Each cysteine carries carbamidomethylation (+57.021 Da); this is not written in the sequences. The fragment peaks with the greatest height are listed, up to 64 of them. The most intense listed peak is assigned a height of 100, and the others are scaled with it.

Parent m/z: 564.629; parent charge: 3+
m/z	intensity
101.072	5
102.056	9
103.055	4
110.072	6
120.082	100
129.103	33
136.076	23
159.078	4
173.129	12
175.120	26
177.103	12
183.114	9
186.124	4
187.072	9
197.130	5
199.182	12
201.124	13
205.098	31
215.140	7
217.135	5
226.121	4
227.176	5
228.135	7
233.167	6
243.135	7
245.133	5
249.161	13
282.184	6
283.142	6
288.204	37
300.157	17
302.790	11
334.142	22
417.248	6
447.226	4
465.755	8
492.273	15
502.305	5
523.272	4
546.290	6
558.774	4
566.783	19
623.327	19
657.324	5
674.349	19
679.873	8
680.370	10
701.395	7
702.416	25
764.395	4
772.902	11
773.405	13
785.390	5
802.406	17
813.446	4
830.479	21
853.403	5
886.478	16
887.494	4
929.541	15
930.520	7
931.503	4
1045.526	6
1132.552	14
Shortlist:
1. FGELLSDKQQEELR, confident
PTMs: none
Matched intensity: 66%
Neutral mass: 1690.865 Da
Stretches of unproven order: none
Fragment ions:
175.12,y1 +R
288.20,y2 +L
417.25,y3 +E
546.29,y4 +E
674.35,y5 +Q
802.41,y6 +Q
465.76,y7^2 +K
1045.53,y8 +D
523.27,y8^2
1132.55,y9 +S
566.78,y9^2
623.33,y10^2 +L
679.87,y11^2 +L
772.90,y13^2 +GE
205.10,b2 +FG
334.14,b3 +E
447.23,b4 +L
657.32,y5-NH3
785.39,y6-NH3
764.40,y13-NH3^2
177.10,a2
159.08,internal GE-CO
173.13,internal LS-CO
183.11,internal LS-H2O
187.07,internal GE
199.18,internal LL-CO
201.12,internal LS
215.14,internal EL-CO
227.18,internal LL
243.14,internal EL
300.16,internal GEL
101.07,immonium Q
102.06,immonium E
120.08,immonium F
680.37,y11^2 iso1
773.41,y13^2 iso1

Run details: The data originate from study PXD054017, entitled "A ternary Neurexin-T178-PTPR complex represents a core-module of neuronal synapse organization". Species listed for the study: Mus musculus and Rattus norvegicus. Enzymatic digestion was performed using trypsin. The fragmentation method was HCD.